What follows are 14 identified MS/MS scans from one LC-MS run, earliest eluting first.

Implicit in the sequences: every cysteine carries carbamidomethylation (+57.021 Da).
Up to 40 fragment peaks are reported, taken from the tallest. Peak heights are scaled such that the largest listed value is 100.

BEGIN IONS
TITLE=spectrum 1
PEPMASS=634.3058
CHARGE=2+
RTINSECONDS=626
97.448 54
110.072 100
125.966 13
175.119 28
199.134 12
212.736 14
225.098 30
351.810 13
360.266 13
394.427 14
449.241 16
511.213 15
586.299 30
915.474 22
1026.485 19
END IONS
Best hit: HSQTIDHHHR (prob. 90%)
Labelled peaks:
110.072,imm. H
175.119,y1
225.098,b2
449.241,y3
586.299,y4
1026.485,y8-NH3

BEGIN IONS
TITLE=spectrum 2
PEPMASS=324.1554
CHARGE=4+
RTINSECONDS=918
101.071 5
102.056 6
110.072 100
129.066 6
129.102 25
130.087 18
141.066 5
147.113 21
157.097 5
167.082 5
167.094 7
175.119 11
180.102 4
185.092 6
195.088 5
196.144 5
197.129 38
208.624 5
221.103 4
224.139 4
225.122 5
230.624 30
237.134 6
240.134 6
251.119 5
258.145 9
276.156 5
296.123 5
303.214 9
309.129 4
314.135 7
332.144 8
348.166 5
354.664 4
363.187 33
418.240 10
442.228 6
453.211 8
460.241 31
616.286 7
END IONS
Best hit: QLM(+15.99)HNGHPSEK (prob. 99%)
Labelled peaks:
101.071,a1
102.056,imm. E
110.072,imm. H
129.102,y1-H2O
130.087,y1-NH3
147.113,y1
157.097,int. PS-CO
167.082,int. PS-H2O
167.094,int. GH-CO
185.092,int. PS
195.088,int. GH
224.139,b2-H2O
225.122,b2-NH3
230.624,y4++
258.145,y2-H2O
276.156,y2
296.123,int. PSE-H2O
309.129,int. HNG
314.135,int. PSE
363.187,y3
442.228,y4-H2O
453.211,y8++
460.241,y4

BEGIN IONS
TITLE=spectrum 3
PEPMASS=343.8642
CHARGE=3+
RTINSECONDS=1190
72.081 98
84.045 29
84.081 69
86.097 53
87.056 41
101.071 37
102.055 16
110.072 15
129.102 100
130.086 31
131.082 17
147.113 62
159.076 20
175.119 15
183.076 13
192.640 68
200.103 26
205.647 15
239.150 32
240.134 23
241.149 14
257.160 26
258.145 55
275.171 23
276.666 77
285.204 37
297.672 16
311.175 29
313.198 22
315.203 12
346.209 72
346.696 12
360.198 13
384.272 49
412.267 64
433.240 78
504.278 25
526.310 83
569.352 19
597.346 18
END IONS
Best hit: VRGVNASAQK (prob. 99%)
Labelled peaks:
72.081,imm. V
84.045,imm. Q-NH3
84.081,imm. K-NH3
87.056,imm. N
101.071,imm. Q
129.102,y1-H2O
130.086,y1-NH3
131.082,int. AS-CO
147.113,y1
159.076,int. AS
200.103,int. AQ
239.150,b2-NH3
257.160,y2-H2O
258.145,y2-NH3
275.171,y2
285.204,a3
313.198,b3
346.209,y3
384.272,a4
412.267,b4
433.240,y4
504.278,y5
526.310,b5
569.352,a6
597.346,b6

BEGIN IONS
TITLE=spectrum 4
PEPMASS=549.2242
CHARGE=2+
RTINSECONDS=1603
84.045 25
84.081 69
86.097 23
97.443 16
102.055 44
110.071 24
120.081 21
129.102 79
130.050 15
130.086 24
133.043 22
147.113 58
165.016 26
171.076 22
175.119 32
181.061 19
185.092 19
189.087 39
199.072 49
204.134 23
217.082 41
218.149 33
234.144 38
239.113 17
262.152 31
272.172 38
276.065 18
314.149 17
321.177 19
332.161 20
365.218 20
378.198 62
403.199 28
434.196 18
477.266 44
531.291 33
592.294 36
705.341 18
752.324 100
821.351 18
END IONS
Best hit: (+42.01)-SSECDVGSSK (prob. 99%)
Labelled peaks:
84.045,imm. E-H2O
84.081,imm. K-NH3
102.055,a1
129.102,y1-H2O
130.050,b1
130.086,y1-NH3
133.043,imm. C(cam)
147.113,y1
189.087,a2
199.072,b2-H2O
217.082,b2
234.144,y2
276.065,int. CD
321.177,y3
378.198,y4
477.266,y5
592.294,y6
752.324,y7

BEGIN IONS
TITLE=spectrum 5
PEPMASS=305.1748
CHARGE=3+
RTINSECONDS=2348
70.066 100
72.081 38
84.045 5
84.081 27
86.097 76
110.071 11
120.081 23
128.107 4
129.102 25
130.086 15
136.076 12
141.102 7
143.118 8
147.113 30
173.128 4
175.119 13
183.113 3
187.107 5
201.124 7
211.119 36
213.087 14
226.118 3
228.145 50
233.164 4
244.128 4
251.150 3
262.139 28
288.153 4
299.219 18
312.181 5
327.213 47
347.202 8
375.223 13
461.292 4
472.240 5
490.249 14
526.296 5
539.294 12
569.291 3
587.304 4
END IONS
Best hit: ARVPDLDK (prob. 99%)
Labelled peaks:
70.066,imm. P
72.081,imm. V
84.081,imm. K-NH3
86.097,imm. L/I
129.102,y1-H2O
130.086,y1-NH3
147.113,y1
211.119,b2-NH3
213.087,int. PD
228.145,b2
244.128,y2-H2O
262.139,y2
299.219,a3
327.213,b3
375.223,y3
472.240,y4-H2O
490.249,y4
539.294,b5
569.291,y5-H2O
587.304,y5

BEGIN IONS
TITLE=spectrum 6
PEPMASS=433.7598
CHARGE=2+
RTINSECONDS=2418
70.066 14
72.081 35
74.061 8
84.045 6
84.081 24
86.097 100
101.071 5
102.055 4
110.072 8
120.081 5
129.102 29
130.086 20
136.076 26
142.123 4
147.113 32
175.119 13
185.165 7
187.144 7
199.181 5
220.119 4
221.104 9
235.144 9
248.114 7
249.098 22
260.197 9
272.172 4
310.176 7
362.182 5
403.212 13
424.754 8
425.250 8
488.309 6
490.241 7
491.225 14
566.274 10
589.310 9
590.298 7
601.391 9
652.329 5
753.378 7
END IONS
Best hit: QHIEVLK (prob. 99%)
Labelled peaks:
72.081,imm. V
84.045,imm. E-H2O
84.081,imm. K-NH3
86.097,imm. L/I
101.071,a1
102.055,imm. E
110.072,imm. H
129.102,y1-H2O
130.086,y1-NH3
147.113,y1
248.114,b2-H2O
249.098,b2-NH3
260.197,y2
362.182,b3-NH3
424.754,parent-H2O++
425.250,parent-NH3++
488.309,y4
490.241,b4-H2O
491.225,b4-NH3
589.310,b5-H2O
590.298,b5-NH3
601.391,y5

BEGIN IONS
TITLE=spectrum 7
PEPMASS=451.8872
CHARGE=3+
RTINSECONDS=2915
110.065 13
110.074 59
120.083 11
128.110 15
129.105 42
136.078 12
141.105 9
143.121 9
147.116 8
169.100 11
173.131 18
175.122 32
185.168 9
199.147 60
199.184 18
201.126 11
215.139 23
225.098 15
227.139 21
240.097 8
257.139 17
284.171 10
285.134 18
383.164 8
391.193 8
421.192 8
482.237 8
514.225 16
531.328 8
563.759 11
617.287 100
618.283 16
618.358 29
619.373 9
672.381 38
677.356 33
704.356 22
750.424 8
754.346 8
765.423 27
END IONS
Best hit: GLLNDSTFAQCK (prob. 90%)
Labelled peaks:
120.083,imm. F
143.121,a2
147.116,y1
421.192,y7++
754.346,y6

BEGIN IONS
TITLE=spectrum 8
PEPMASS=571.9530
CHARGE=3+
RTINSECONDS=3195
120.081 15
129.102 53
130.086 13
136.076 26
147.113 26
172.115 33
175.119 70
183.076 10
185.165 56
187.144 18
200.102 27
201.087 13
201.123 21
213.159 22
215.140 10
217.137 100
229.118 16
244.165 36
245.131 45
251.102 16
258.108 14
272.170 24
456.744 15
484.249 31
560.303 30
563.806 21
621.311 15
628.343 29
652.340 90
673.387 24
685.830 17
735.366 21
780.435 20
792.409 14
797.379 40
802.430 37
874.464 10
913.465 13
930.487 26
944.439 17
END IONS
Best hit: MLVESGTTDKPAPPDR (prob. 90%)
Labelled peaks:
175.119,y1
217.137,a2
245.131,b2
484.249,y4
621.311,y12++
652.340,y6
685.830,y13++
735.366,y14++
780.435,y7

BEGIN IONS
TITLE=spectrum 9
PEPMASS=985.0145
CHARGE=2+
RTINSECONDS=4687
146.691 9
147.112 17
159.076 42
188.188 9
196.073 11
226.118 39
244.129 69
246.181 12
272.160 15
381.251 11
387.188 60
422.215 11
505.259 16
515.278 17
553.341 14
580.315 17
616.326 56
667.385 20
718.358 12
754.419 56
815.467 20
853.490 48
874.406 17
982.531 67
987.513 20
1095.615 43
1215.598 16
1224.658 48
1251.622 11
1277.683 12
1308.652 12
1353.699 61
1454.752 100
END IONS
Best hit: SALDKTEELEVSNGHLVK (prob. 99%)
Labelled peaks:
147.112,y1
159.076,b2
244.129,int. DK
246.181,y2
272.160,b3
387.188,b4
422.215,int. NGHL
515.278,b5
553.341,y5
616.326,b6
667.385,y6
754.419,y7
853.490,y8
874.406,b8
982.531,y9
1095.615,y10
1215.598,b11
1224.658,y11
1353.699,y12
1454.752,y13

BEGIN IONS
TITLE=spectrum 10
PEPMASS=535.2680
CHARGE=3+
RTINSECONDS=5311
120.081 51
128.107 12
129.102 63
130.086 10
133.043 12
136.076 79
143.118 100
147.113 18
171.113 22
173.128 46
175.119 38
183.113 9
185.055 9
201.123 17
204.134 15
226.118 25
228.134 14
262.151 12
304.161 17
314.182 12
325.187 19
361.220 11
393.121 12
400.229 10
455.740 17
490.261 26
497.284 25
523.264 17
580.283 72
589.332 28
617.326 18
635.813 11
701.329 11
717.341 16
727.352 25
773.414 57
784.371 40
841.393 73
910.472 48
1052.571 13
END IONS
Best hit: GIYSCIHGVAIEER (prob. 99%)
Labelled peaks:
133.043,imm. C(cam)
136.076,imm. Y
143.118,a2
171.113,b2
175.119,y1
228.134,int. GVA
304.161,y2
455.740,y8++
617.326,y5
635.813,y11++
717.341,y12++
773.414,y7
910.472,y8

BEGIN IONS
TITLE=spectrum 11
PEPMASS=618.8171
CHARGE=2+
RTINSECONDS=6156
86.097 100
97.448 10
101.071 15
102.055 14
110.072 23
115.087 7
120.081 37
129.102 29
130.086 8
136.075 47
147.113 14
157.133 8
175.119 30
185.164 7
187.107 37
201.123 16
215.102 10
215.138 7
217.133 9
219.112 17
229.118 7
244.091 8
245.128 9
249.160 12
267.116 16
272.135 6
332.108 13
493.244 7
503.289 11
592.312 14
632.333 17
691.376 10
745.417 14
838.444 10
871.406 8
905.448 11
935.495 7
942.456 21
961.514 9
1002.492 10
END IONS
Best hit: DVSPFVVSMQK (prob. 99%)
Labelled peaks:
101.071,imm. Q
120.081,imm. F
129.102,y1-H2O
130.086,y1-NH3
147.113,y1
187.107,a2
215.102,b2
493.244,y4
592.312,y5
691.376,y6
838.444,y7
935.495,y8

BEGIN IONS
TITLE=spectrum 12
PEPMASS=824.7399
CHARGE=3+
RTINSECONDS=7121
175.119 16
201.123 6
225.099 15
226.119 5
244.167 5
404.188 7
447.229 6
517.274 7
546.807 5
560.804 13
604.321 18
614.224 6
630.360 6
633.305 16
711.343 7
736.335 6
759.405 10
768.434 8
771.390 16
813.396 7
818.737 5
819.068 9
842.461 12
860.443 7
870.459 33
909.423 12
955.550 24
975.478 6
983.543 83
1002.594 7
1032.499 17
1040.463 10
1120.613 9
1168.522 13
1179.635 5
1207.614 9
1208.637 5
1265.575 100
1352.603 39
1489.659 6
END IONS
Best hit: NFRPAGGAVLHSPGAMFEWGSQR (prob. 99%)
Labelled peaks:
175.119,y1
225.099,int. HS
226.119,int. PAG
447.229,y4
560.804,b11++
604.321,b12++
633.305,y5
736.335,y13-H2O++
771.390,b8
818.737,parent-H2O+++
819.068,parent-NH3+++
842.461,a9
870.459,b9
909.423,y7
955.550,a10
983.543,b10
1040.463,y8
1168.522,y10
1265.575,y11
1352.603,y12
1489.659,y13

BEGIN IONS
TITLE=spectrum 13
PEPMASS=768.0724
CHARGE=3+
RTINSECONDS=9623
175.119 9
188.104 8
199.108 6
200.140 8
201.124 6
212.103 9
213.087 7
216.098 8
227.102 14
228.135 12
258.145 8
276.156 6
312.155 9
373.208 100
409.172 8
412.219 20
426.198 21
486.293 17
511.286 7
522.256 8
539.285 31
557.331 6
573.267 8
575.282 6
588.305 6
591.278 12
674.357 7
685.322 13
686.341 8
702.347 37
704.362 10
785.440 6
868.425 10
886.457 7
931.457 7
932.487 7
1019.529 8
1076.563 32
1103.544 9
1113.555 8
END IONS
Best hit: NPDVLYPSLNIGSFDLAIPEK (prob. 99%)
Labelled peaks:
199.108,int. PE-CO
200.140,int. LN-CO
201.124,int. SL
212.103,b2
213.087,int. PD
227.102,int. PE
228.135,int. LN
258.145,y2-H2O
276.156,y2
312.155,int. PDV
373.208,y3
409.172,b4-NH3
412.219,int. PSLN
426.198,b4
486.293,y4
511.286,a5
522.256,b5-NH3
539.285,b5
557.331,y5
588.305,int. PDVLY
685.322,b6-NH3
702.347,b6
785.440,y7
868.425,b8-H2O
1019.529,y9
1076.563,y10
1113.555,b10

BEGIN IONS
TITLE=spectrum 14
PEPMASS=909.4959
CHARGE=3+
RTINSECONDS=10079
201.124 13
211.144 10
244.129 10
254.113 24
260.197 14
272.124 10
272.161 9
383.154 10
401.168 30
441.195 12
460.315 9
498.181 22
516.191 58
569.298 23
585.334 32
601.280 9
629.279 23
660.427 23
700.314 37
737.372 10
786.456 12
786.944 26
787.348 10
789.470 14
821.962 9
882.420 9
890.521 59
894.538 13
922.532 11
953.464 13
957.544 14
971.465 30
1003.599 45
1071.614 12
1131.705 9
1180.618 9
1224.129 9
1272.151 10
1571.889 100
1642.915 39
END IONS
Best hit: ALPSSEDLASLAPDLDKITESLSLLK (prob. 99%)
Labelled peaks:
201.124,int. SL
211.144,int. LP
244.129,int. DK
254.113,int. PSS-H2O
260.197,y2
272.124,int. PSS
272.161,int. LAS
401.168,int. PSSE
441.195,int. PDLD
460.315,y4
516.191,int. PSSED
629.279,int. PSSEDL
660.427,y6
700.314,b7
786.456,y14++
789.470,y7
821.962,y15++
890.521,y8
953.464,b10-H2O
957.544,y18++
971.465,b10
1003.599,y9
1071.614,y20++
1131.705,y10
1571.889,y14
1642.915,y15

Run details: The analysed material came from Mus musculus. Conditions of this sample: material: whole brain lysate immunoprecipitate; treatment: anti-Gαo IP, GDP; dose: 100 µM nucleotide; extract: gel plug in-gel tryptic digest. The proteins underwent trypsin digestion. Acquired on Q Exactive Plus with HCD.